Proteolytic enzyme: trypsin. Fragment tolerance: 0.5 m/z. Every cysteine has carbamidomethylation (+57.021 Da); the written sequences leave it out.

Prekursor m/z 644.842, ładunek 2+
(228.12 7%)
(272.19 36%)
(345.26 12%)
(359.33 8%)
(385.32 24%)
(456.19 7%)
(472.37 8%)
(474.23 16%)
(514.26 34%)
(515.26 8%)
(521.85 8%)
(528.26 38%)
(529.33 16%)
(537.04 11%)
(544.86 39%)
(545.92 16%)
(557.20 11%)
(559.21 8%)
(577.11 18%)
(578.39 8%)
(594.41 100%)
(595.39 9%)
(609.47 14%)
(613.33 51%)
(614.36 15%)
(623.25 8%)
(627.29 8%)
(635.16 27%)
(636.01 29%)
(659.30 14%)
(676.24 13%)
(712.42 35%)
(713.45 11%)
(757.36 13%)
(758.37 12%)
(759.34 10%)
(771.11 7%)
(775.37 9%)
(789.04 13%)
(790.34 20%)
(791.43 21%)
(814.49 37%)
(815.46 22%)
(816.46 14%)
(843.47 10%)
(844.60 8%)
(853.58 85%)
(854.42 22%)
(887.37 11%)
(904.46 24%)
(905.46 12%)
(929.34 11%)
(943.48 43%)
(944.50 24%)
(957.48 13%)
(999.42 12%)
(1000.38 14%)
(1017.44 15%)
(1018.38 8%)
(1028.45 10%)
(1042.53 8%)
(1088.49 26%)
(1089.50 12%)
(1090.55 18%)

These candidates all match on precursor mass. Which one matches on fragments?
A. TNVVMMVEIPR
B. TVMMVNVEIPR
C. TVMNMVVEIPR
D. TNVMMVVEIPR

Answer C: TVMNMVVEIPR. Matched ions (b and y): 11 for A, 12 for B, 15 for C and 13 for D.

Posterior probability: 99%
Peaks accounted for: 272.19 (y2); 385.32 (y3); 514.26 (y4); 515.26 (y4 13C); 544.86 (y9++); 559.21 (b5-H2O); 577.11 (b5); 594.41 (y10++); 613.33 (y5); 614.36 (y5 13C); 636.01 (precursor-H2O++); 659.30 (b6-NH3); 676.24 (b6); 712.42 (y6); 713.45 (y6 13C); 757.36 (b7-H2O); 775.37 (b7); 843.47 (y7); 887.37 (b8-NH3); 904.46 (b8); 905.46 (b8 13C); 957.48 (y8); 999.42 (b9-H2O); 1000.38 (b9-NH3); 1017.44 (b9); 1018.38 (b9 13C); 1088.49 (y9); 1089.50 (y9 13C)